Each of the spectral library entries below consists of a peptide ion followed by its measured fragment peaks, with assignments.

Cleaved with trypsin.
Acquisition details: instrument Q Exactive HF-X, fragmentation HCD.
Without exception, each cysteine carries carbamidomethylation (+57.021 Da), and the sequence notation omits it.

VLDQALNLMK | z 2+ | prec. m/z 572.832
(103.056, 39)
(104.055, 122) <M immonium>
(106.051, 50)
(110.073, 338)
(120.083, 1000)
(123.046, 39)
(129.105, 56) <y1-18>
(130.088, 39) <y1-17>
(136.078, 403)
(147.115, 88) <y1>
(159.115, 106)
(165.057, 219)
(166.100, 121)
(172.118, 150)
(174.113, 62)
(182.084, 292)
(185.167, 314) <a2>
(187.110, 67)
(195.090, 120)
(199.184, 65)
(211.122, 116)
(213.163, 113) <b2>
(217.140, 528)
(219.135, 222)
(226.122, 74)
(228.139, 49)
(239.117, 581)
(244.097, 40)
(245.134, 101)
(278.157, 45) <y2>
(310.181, 62) <b3-18>
(315.133, 39)
(329.153, 96)
(465.229, 55)
(483.242, 193)
(505.286, 63) <y4>
(523.296, 51) <y9^2>
(554.268, 43)
(612.300, 86)
(618.376, 53) <y5>
(655.351, 44)
(672.345, 39)
(686.341, 99)
(689.412, 75) <y6>
(710.374, 73)
(732.388, 67)
(745.877, 59)
(768.425, 40)
(769.429, 44)
(770.425, 44)
(800.443, 43) <y7-17>
(817.470, 44) <y7>
(845.475, 54)
(873.435, 106)
(897.469, 99)
(898.470, 116)
(899.470, 177)
(932.500, 221) <y8>
(958.555, 41)
(987.484, 129)
(1045.589, 39) <y9>
(1088.531, 52)
(1123.580, 77)
(1151.578, 127)
Confidence: 99%

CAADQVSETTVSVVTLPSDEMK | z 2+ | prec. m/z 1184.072
(204.083, 38) <a2>
(232.078, 83) <b2>
(244.096, 26) <int. DQ>
(278.157, 25) <y2>
(300.124, 14) <int. PSD>
(303.116, 110) <b3>
(315.135, 29) <int. ADQ>
(343.167, 15) <int. DQV>
(371.143, 16)
(386.168, 14)
(407.201, 26) <y3>
(418.144, 111) <b4>
(429.168, 47) <int. PSDE>
(435.172, 40)
(442.181, 21)
(455.193, 16)
(485.242, 27)
(522.231, 20) <y4>
(528.189, 19) <b5-18>
(529.178, 37) <b5-17>
(546.204, 117) <b5>
(560.209, 37) <int. PSDEM>
(568.132, 140)
(600.251, 36)
(609.261, 28) <y5>
(610.244, 14)
(617.279, 38) <a6>
(627.264, 34) <b6-18>
(628.248, 65) <b6-17>
(645.275, 147) <b6>
(688.305, 41) <y6-18>
(706.317, 1000) <y6>
(714.291, 25) <b7-18>
(732.308, 32) <b7>
(813.363, 14)
(819.402, 134) <y7>
(843.337, 32) <b8-18>
(861.352, 42) <b8>
(913.438, 14)
(920.452, 212) <y8>
(944.390, 25) <b9-18>
(962.400, 37) <b9>
(963.388, 14)
(1019.521, 204) <y9>
(1027.428, 35)
(1045.438, 42) <b10-18>
(1063.453, 17) <b10>
(1118.591, 62) <y10>
(1126.502, 28)
(1144.510, 64) <b11-18>
(1162.517, 28) <b11>
(1166.569, 14)
(1167.559, 25)
(1205.624, 234) <y11>
(1231.544, 19) <b12-18>
(1304.694, 68) <y12>
(1312.603, 19)
(1405.744, 69) <y13>
(1506.794, 70) <y14>
(1635.832, 31) <y15>
(1722.872, 107) <y16>
(1802.985, 28)
(1821.948, 21) <y17>
(1822.930, 21)
Confidence: 99%

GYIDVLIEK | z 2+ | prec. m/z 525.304
(104.055, 50)
(110.073, 26)
(120.083, 162)
(129.104, 87) <y1-18>
(130.088, 48) <y1-17>
(136.078, 532) <Y immonium>
(147.115, 101) <y1>
(159.115, 19)
(175.121, 34)
(185.168, 20) <int. VL-28>
(187.110, 27) <int. DV-28>
(193.100, 1000) <a2>
(199.183, 23) <int. LI-28>
(201.127, 40) <int. ID-28>
(213.163, 31) <int. VL>
(215.106, 63) <int. DV>
(215.141, 22) <int. IE-28>
(217.140, 46)
(221.095, 253) <b2>
(227.178, 27) <int. LI>
(229.123, 63) <int. ID>
(230.132, 37)
(231.116, 34)
(232.143, 21)
(234.149, 21)
(240.137, 26)
(243.138, 40) <int. IE>
(245.135, 55)
(248.143, 47)
(249.127, 38)
(249.163, 50) <int. YI-28>
(255.138, 29)
(258.126, 23)
(258.151, 83) <y2-18>
(276.162, 127) <y2>
(277.122, 37)
(277.160, 22) <int. YI>
(281.103, 45)
(290.155, 19)
(300.932, 27)
(321.181, 42)
(328.191, 276) <int. IDV>
(331.685, 74)
(334.182, 21) <b3>
(368.223, 24)
(371.209, 30)
(389.245, 156) <y3>
(413.282, 33)
(434.268, 36)
(441.278, 141) <int. IDVL>
(442.290, 21)
(502.332, 120) <y4>
(516.789, 115) <prec-17^2>
(554.376, 23)
(565.305, 23)
(570.321, 29)
(601.400, 167) <y5>
(660.303, 29)
(662.364, 172)
(716.429, 476) <y6>
(755.391, 34)
(775.448, 53)
(829.515, 323) <y7>
(849.371, 21)
Confidence: 99%